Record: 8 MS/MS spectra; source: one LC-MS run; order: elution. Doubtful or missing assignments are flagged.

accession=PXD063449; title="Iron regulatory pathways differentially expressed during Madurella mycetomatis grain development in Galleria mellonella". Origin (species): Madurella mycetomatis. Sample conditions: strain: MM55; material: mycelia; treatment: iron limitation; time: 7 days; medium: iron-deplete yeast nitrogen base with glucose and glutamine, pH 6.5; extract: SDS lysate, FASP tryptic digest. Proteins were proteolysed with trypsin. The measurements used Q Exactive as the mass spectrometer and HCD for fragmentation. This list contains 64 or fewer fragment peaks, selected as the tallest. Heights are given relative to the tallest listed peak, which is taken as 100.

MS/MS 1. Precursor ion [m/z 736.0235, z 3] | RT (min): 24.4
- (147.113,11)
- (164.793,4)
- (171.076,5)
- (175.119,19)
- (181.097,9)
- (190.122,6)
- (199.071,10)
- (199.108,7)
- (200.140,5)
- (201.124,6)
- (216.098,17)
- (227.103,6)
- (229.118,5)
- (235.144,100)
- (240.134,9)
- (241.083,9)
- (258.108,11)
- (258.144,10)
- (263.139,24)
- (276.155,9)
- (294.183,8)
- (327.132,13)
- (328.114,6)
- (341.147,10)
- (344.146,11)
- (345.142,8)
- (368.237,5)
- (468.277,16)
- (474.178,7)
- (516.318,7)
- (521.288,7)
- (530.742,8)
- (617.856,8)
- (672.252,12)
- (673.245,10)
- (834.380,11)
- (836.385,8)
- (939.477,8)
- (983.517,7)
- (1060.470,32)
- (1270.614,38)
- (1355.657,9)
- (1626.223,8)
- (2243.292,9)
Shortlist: {"YVESQEAKPLPENSEDIEK at M+1": "90%"}
Assignments:
147.113,y1
199.108,internal PE-CO
200.140,internal AK
201.124,internal VE-CO
216.098,internal SQ
227.103,internal PE
229.118,internal VE
235.144,a2
258.108,internal QE
258.144,y2-H2O
263.139,b2
276.155,y2
327.132,internal ESQ-H2O
341.147,internal PEN
345.142,internal ESQ
530.742,y9++
834.380,y7
1060.470,y9
1270.614,y11

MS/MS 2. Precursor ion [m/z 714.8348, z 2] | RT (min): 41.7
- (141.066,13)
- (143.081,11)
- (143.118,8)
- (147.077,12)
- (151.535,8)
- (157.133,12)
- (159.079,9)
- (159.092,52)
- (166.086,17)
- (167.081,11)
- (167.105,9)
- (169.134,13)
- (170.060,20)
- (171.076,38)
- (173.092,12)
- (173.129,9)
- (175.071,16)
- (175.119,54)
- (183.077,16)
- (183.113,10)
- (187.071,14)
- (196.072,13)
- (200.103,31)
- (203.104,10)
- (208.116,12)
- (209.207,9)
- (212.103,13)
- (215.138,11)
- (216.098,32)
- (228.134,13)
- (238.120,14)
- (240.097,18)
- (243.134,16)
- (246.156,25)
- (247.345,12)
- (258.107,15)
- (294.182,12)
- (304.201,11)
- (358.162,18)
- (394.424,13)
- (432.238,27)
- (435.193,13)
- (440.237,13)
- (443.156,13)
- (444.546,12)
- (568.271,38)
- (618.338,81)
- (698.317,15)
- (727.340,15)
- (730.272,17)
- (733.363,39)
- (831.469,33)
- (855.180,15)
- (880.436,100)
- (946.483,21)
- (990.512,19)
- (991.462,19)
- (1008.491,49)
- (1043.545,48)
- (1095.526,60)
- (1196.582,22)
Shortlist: {"GSSTSQFDSVWAR at M+1": "99%"}
Assignments:
159.092,W immonium
175.119,y1
246.156,y2
432.238,y3
618.338,y5
733.363,y6
880.436,y7
991.462,y8-NH3
1008.491,y8
1095.526,y9
1196.582,y10

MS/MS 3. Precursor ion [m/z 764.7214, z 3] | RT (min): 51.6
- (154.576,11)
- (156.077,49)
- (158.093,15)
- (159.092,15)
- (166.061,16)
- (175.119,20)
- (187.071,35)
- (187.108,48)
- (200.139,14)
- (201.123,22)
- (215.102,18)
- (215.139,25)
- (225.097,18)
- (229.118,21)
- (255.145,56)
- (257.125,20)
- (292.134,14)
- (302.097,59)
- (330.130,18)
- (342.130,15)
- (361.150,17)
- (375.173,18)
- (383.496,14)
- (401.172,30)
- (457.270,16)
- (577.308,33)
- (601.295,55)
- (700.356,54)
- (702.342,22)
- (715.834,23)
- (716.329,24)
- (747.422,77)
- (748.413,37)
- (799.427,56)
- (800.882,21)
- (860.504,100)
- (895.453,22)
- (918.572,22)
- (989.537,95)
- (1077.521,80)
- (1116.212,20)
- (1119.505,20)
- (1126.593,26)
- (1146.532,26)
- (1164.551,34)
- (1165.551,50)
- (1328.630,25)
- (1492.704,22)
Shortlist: {"REDTVVVYDSHELGIFSAPR at M+2": "99%"}
Assignments:
158.093,y1-NH3
175.119,y1
201.123,internal TV
225.097,internal SH
255.145,y2-NH3
401.172,b3
577.308,y5
601.295,b5
700.356,b6
715.834,b12++
747.422,y7
799.427,b7
800.882,b14++
860.504,y8
989.537,y9
1077.521,b9
1126.593,y10
1146.532,b10-H2O
1164.551,b10
1165.551,b10 isotope

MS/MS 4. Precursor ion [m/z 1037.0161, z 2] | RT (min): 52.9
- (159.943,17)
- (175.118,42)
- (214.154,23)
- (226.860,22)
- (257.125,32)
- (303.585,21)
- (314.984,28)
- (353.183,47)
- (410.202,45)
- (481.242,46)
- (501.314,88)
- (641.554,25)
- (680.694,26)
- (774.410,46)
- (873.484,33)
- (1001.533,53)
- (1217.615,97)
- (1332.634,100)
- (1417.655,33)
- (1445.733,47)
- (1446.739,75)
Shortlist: {"ELQGAQLDSEQVSADLAAAR at M+1": "90%"}
Assignments:
175.118,y1
257.125,internal QGA
353.183,b3-H2O
410.202,b4-H2O
481.242,b5-H2O
501.314,y5
774.410,y8
873.484,y9
1001.533,y10
1217.615,y12
1332.634,y13
1445.733,y14
1446.739,y14 isotope

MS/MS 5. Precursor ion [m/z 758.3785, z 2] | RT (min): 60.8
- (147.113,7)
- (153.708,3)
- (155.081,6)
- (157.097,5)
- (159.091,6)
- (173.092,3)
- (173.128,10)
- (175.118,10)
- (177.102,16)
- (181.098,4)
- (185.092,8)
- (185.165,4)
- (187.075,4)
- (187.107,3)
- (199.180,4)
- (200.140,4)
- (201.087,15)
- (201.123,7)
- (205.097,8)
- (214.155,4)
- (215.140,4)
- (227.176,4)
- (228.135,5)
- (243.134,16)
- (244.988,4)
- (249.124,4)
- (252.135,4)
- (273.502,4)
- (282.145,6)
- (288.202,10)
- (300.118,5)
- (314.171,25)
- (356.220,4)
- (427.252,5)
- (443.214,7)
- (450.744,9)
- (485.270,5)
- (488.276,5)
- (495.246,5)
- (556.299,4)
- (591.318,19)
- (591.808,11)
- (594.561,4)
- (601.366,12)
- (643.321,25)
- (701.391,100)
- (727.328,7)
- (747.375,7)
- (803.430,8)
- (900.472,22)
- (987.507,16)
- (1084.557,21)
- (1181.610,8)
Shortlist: {"GFEPPSPSDLAELR at M+1": "99%"}
Assignments:
175.118,y1
177.102,a2
205.097,b2
282.145,internal PPS
288.202,y2
300.118,internal PSD
314.171,internal LAE
427.252,internal LAEL
450.744,y8++
488.276,y4
591.318,y11++
601.366,y5
803.430,y7
900.472,y8
987.507,y9
1084.557,y10
1181.610,y11

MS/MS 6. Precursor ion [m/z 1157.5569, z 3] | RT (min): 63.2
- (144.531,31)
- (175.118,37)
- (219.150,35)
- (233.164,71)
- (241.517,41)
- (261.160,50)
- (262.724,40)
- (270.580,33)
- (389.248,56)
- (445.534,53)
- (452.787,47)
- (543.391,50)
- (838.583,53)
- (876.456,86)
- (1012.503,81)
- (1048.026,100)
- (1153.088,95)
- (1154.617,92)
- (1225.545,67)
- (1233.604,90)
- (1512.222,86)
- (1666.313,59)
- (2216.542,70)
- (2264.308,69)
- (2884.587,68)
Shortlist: {"FLTSPTNEDC[Carbamidomethyl]PLAGQASYGSAVIVDSERDTIR at M+1": "60%", "none of these": "40%"}
Assignments:
175.118,y1
233.164,a2
261.160,b2
389.248,y3
876.456,y7
1012.503,y19++
1048.026,y20++
1153.088,y22++

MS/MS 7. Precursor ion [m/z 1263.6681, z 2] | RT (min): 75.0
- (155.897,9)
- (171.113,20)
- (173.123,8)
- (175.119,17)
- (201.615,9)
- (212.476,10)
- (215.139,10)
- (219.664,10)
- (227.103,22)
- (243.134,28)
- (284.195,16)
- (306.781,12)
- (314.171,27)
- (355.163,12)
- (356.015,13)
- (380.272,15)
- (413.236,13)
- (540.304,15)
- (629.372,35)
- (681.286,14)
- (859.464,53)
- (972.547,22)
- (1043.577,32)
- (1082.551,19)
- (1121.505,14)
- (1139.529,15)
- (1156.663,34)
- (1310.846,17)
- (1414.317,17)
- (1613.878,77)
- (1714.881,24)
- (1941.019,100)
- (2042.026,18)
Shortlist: {"AVLEATPETPTC[Carbamidomethyl]VIAITENQIVR at M+1": "99%"}
Assignments:
171.113,b2
175.119,y1
215.139,internal IT
227.103,internal PE
243.134,internal LE
284.195,b3
314.171,internal LEA
413.236,b4
629.372,y5
859.464,y7
972.547,y8
1043.577,y9
1156.663,y10
1613.878,y14
1941.019,y17
2042.026,y18

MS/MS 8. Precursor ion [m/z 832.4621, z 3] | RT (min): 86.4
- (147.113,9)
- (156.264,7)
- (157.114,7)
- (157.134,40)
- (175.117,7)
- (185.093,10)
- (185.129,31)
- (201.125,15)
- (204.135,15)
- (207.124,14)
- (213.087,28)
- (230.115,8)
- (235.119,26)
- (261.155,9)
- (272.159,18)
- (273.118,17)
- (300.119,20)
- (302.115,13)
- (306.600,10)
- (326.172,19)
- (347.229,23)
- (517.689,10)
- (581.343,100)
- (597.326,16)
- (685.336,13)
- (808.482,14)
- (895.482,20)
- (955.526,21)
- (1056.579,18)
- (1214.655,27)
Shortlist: {"AISPDLALTGNIISATFNIPHSLK at M+2": "85%", "none of these": "15%"}
Assignments:
147.113,y1
157.134,a2
185.093,internal SP
185.129,b2
201.125,internal IS
207.124,internal PH-CO
213.087,internal PD
235.119,internal PH
272.159,b3
273.118,internal TGN
300.119,internal SPD
326.172,internal PDL
347.229,y3
581.343,y5
597.326,b6
1056.579,y9
1214.655,y11